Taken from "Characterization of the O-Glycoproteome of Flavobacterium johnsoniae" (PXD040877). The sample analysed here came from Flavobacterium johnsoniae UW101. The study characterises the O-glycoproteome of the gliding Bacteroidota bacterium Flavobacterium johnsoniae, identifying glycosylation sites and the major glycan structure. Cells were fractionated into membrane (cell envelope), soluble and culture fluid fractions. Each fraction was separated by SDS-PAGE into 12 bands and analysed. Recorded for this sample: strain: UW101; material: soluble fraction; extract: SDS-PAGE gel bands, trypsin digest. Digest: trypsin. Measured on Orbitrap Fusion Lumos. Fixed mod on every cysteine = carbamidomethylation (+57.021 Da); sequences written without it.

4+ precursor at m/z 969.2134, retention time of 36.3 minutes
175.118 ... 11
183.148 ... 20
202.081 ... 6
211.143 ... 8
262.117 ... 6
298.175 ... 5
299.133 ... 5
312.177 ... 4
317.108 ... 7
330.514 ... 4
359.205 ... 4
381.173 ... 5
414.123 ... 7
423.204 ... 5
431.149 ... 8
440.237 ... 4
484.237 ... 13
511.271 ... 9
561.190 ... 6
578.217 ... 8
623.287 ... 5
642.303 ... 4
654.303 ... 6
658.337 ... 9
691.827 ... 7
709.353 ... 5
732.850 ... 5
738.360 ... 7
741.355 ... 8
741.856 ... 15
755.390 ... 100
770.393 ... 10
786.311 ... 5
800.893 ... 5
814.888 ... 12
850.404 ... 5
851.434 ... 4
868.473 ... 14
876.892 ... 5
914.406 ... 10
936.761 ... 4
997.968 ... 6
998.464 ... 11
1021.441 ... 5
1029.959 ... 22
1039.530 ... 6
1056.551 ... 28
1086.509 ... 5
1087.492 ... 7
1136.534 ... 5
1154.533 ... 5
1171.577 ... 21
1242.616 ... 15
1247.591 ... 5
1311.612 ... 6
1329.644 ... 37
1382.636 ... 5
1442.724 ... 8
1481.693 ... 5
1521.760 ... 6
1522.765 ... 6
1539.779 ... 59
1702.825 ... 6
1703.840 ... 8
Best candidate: KFM(ox)AEM(diox)KPNSVAVFNSNDIYPISADSTLPFAQHR (confidence 90%)
Monoisotopic mass: 3872.8502 Da
Precursor error: -6.6 ppm
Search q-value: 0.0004
From protein: Xaa-Pro aminopeptidase (Fjoh_0688, A5FM47)
Protein positions: 17-50
Protein's organism: Flavobacterium johnsoniae
Measured neutral mass: 3872.824 Da
Residues whose order the peaks leave open: K1-M3, A4-E5, P8-A12, N15-D18, S26-T27
Peak assignments:
175.118 ... 11 [y1]
183.148 ... 20 [int(PI-CO)]
202.081 ... 6 [int(NS)]
211.143 ... 8 [int(PI)]
262.117 ... 6 [int(FN)]
298.175 ... 5 [int(PIS)]
299.133 ... 5 [int(PNS)]
312.177 ... 4 [y2]
317.108 ... 7 [int(SND)]
330.514 ... 4 [?]
359.205 ... 4 [b3-CH4SO]
381.173 ... 5 [?]
414.123 ... 7 [?]
423.204 ... 5 [b3]
431.149 ... 8 [int(NSND)]
440.237 ... 4 [y3]
484.237 ... 13 [int(PISAD)]
511.271 ... 9 [y4]
561.190 ... 6 [?]
578.217 ... 8 [?]
623.287 ... 5 [b5]
642.303 ... 4 [?]
654.303 ... 6 [?]
658.337 ... 9 [y5]
691.827 ... 7 [b12++]
709.353 ... 5 [?]
732.850 ... 5 [?]
738.360 ... 7 [y6-NH3]
741.355 ... 8 [b13++]
741.856 ... 15 [?]
755.390 ... 100 [y6]
770.393 ... 10 [y14++]
786.311 ... 5 [b6]
800.893 ... 5 [?]
814.888 ... 12 [b14++]
850.404 ... 5 [b7-CH4SO]
851.434 ... 4 [?]
868.473 ... 14 [y7]
876.892 ... 5 [?]
914.406 ... 10 [b7]
936.761 ... 4 [?]
997.968 ... 6 [?]
998.464 ... 11 [?]
1021.441 ... 5 [b18-NH3++]
1029.959 ... 22 [b18++]
1039.530 ... 6 [y9-NH3]
1056.551 ... 28 [y9]
1086.509 ... 5 [b19++]
1087.492 ... 7 [?]
1136.534 ... 5 [?]
1154.533 ... 5 [?]
1171.577 ... 21 [y10]
1242.616 ... 15 [y11]
1247.591 ... 5 [?]
1311.612 ... 6 [?]
1329.644 ... 37 [y12]
1382.636 ... 5 [b12]
1442.724 ... 8 [y13]
1481.693 ... 5 [b13]
1521.760 ... 6 [y14-H2O]
1522.765 ... 6 [y14-NH3]
1539.779 ... 59 [y14]
1702.825 ... 6 [?]
1703.840 ... 8 [?]